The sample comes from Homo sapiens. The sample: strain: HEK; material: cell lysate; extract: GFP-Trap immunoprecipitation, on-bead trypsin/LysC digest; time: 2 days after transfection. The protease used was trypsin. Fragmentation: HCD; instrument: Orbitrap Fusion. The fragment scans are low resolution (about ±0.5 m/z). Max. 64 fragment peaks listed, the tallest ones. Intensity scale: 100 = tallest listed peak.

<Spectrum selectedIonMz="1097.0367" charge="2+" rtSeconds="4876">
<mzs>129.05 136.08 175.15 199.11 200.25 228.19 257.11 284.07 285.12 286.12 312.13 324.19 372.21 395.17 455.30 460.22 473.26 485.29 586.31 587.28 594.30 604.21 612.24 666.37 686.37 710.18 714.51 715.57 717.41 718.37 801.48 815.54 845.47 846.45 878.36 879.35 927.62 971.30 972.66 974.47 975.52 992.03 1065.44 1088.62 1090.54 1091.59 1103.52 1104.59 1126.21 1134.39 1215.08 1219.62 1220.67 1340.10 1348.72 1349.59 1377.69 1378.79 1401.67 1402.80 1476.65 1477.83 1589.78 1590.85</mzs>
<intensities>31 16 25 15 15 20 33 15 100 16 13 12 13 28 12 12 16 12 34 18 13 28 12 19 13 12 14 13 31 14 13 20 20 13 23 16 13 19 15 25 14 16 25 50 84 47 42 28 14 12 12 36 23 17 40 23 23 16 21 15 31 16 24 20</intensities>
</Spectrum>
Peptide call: HFSTMLQEEPDLVSAIYGR [99%]
Mods: none
Formula: C97H149N25O31S
Explained intensity: 61%
Backbone bonds with an ion: 12 of 18
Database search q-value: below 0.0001
Protein's organism: Homo sapiens
Precursor neutral mass: 2192.059 Da
Order taken from the database: H1-F2, P10-D11, L12-V13, S14-I16, Y17-G18
Identified fragments: 136.08 is imm. Y, 175.15 is y1, 257.11 is a2, 285.12 is b2, 372.21 is b3, 395.17 is y3, 455.30 is b4-H2O, 473.26 is b4, 586.31 is b5-H2O, 604.21 is b5, 666.37 is y6, 717.41 is b6, 718.37 is b6 iso1, 845.47 is b7, 846.45 is b7 iso1, 878.36 is y8, 879.35 is y8 iso1, 974.47 is b8, 1090.54 is y10, 1091.59 is y10 iso1, 1103.52 is b9, 1104.59 is b9 iso1, 1219.62 is y11, 1220.67 is y11 iso1, 1348.72 is y12, 1349.59 is y12 iso1, 1476.65 is y13, 1477.83 is y13 iso1, 1589.78 is y14, 1590.85 is y14 iso1